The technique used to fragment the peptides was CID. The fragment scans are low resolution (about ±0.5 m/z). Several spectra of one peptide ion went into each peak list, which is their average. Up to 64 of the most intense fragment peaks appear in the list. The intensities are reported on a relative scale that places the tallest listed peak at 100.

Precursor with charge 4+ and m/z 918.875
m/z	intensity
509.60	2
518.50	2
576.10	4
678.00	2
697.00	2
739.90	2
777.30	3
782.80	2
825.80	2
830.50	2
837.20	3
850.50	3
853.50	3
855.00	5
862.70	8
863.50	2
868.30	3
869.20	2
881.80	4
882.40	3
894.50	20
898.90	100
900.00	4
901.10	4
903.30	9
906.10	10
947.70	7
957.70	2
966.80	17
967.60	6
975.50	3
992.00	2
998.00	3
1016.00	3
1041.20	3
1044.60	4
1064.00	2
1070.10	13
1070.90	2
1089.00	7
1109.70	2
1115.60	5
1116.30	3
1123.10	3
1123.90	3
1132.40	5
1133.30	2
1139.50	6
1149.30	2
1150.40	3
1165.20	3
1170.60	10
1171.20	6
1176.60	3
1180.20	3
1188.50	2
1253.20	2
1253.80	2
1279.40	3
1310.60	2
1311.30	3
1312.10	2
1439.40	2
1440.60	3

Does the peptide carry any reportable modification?
Yes, modified as follows: oxidation on M19.

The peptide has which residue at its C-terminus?
Lysine, K.

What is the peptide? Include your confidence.
QEAHSEEEEEEEEGHGLPM(ox)SLEDEEEEEKDK
Conf.: confident, 99%

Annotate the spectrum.
b17-H2O^2+ or b17-NH3^2+ 966.80; y27^3+ 1070.10; y14^2+ or y22-H2O^3+ 862.70; y18^2+ 1044.60; b17^2+ 975.50; y9 1150.40; y10 1279.40; y17^2+ 1016.00; y6 777.30

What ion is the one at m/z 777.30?
At m/z 777.30 the ion is y6, which denotes the last 6 residues (EEEKDK), charge 1+.